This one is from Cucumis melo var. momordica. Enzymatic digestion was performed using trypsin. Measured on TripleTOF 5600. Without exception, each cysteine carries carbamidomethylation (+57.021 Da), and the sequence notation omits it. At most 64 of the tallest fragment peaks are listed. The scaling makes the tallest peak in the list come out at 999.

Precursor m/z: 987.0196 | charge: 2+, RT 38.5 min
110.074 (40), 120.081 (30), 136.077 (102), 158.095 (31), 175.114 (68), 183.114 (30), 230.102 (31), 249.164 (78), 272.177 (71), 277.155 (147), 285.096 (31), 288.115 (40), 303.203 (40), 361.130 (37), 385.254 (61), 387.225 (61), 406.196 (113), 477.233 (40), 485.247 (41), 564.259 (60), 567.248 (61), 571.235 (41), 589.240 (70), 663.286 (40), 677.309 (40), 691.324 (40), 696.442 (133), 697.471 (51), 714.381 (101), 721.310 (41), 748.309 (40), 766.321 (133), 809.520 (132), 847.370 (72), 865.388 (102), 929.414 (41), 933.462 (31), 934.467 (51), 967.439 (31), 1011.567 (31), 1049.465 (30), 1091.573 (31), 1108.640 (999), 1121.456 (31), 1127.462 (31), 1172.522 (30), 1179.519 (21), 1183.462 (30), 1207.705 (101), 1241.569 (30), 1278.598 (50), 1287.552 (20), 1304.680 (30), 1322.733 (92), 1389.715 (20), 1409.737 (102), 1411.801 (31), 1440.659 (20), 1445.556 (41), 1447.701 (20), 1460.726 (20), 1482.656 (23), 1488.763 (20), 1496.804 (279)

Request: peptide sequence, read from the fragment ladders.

The precursor m/z of 987.0196 at charge 2+ translates to a neutral mass of 1972.025 Da.

From the C-terminus, the y series, with water plus one proton (19.018) as its origin:
y2 272.177: +253.159 = possibly P + R
y3 385.254: +113.077 = L/I
y? 696.442: +311.188 = an unresolved gap
y? 809.520: +113.078 = L/I
y? 1011.567: +202.047 = possibly D + S
y? 1108.640: +97.073 = P
y? 1207.705: +99.065 = V
y? 1322.733: +115.028 = D
y? 1496.804: +174.071 = perhaps S + S
MH+ - last y ion: 476.23 = an unresolved gap

b ions in order from the N-terminus, measured from a proton (1.007):
b2 277.155: +276.148 = possibly L/I + Y
b3 406.196: +129.041 = E
b4 477.233: +71.037 = A
b5 564.259: +87.026 = S
b7 766.321: +202.062 = possibly A + M, or D + S
b8 865.388: +99.067 = V
b10 1049.465: +184.077 = possibly P + S

From b 564.259, y 1322.733 and the neutral mass: 87.05 = S
From b 1049.465, y 1011.567 and the neutral mass: 86.99 = S
From b 1049.465, y 809.520 and the neutral mass: 115.05 = D

Combined: <276.148>EASSDVPSDL<311.188>L<253.159>. These steps give only the mass of each gap. I and L are not distinguished.

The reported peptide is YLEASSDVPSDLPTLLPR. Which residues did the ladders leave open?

YL accounts for the 276.148 gap (calc. 276.147).
PTL accounts for the 311.188 gap (calc. 311.185).
PR accounts for the 253.159 gap (calc. 253.154).
Calculated mass 1972.015 Da; observed 1972.025 Da.

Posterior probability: 99%
Peak annotations:
  136.077 immonium Y
  158.095 y1-NH3
  249.164 a2
  272.177 y2
  277.155 b2
  385.254 y3
  406.196 b3
  477.233 b4
  564.259 b5
  696.442 y6
  748.309 b7-H2O
  766.321 b7
  809.520 y7
  847.370 b8-H2O
  865.388 b8
  1011.567 y9
  1049.465 b10
  1108.640 y10
  1207.705 y11
  1322.733 y12
  1409.737 y13
  1496.804 y14